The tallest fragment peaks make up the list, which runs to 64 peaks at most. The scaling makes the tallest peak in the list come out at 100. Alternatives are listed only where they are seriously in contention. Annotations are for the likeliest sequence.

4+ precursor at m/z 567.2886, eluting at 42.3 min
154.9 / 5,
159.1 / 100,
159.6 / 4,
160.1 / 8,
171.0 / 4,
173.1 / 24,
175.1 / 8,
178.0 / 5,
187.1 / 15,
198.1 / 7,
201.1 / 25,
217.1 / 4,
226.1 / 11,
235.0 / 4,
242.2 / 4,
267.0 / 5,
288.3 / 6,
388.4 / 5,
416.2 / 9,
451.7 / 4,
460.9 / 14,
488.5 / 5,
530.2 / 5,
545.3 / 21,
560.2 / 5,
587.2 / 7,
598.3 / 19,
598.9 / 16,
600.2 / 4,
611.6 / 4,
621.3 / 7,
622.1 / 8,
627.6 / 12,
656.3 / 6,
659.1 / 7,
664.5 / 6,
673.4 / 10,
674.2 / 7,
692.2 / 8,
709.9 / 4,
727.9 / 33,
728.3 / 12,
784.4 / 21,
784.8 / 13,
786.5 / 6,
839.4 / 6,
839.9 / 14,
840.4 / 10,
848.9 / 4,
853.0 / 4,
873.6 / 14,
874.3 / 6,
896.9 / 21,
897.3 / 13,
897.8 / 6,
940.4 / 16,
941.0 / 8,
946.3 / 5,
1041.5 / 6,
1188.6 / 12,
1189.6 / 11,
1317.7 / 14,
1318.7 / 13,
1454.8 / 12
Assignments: 175.1 [y1 +R] | 288.3 [y2 +L] | 416.2 [y3 +Q] | 545.3 [y4 +E] | 673.4 [y5 +K] | 786.5 [y6 +L] | 873.6 [y7 +S] | 1188.6 [y9 +EE[+57.0215]] | 1317.7 [y10 +E] | 1454.8 [y11 +H] | 727.9 [y11²⁺] | 784.8 [y12²⁺ +L] | 896.9 [y14²⁺ +PQ] | 940.4 [y15²⁺ +S] | 627.6 [y15³⁺] | 187.1 [b2 +SV] | 656.3 [y5-NH3] | 1041.5 [y8-H2O] | 839.4 [y13-H2O²⁺] | 159.1 [a2] | 1318.7 [y10 isotope]
Ranked matches:
* SVAESPQLHEEE[+57.0215]SLKEQLR	moderate, 75%
* SVAESPQLHEE[+57.0215]ESLKEQLR	very low, 5%

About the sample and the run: Protease used: trypsin. Method used for fragmentation: HCD. Fragments were measured at unit resolution, so match them within 0.5 m/z.